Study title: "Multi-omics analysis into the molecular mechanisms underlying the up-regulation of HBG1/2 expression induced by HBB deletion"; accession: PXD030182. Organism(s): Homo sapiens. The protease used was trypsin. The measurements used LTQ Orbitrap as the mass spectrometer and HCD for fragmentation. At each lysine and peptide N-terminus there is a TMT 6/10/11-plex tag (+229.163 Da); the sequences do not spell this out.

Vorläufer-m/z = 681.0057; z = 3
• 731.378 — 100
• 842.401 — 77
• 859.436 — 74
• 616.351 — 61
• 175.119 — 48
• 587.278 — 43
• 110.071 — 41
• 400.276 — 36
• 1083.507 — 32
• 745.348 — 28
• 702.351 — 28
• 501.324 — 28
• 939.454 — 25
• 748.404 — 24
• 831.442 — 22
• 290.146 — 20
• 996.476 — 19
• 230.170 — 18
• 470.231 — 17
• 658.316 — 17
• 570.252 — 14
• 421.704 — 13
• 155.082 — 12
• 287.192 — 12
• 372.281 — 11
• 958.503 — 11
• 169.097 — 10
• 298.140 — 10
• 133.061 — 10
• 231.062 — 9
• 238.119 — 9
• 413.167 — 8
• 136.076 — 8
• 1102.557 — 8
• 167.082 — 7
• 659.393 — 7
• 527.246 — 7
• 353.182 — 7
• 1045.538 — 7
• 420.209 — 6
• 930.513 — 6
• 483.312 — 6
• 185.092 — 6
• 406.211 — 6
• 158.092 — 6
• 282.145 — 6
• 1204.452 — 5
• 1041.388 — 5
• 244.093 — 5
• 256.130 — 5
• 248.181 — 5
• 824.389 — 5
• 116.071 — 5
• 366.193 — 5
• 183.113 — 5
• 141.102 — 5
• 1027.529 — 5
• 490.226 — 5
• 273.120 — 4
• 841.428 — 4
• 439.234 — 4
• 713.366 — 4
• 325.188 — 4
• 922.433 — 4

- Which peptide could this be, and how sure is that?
  GLTDDQVSGPPSAPAEDR (0.99)

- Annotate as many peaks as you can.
  141.10,int AP-CO
155.08,int GP
158.09,y1-NH3
167.08,int PS-H2O
169.10,int AP
175.12,y1
185.09,int PS
230.17,tag ion
231.06,int DD
238.12,int PSA-H2O
244.09,int DQ
256.13,int PSA
273.12,y2-NH3
282.15,int PPS
287.19,b1
290.15,y2
298.14,int PAE
353.18,int PPSA
372.28,a2
400.28,b2
413.17,int PAED
421.70,y8 2+
470.23,y9 2+
483.31,b3-H2O
490.23,y4
501.32,b3
570.25,y5-NH3
587.28,y5
616.35,b4
658.32,y6
713.37,b5-H2O
731.38,b5
745.35,y7
824.39,y8-H2O
831.44,a6
841.43,b6-H2O
842.40,y8
859.44,b6
922.43,y9-NH3
930.51,a7
939.45,y9
958.50,b7
996.48,y10
1027.53,b8-H2O
1045.54,b8
1083.51,y11
1102.56,b9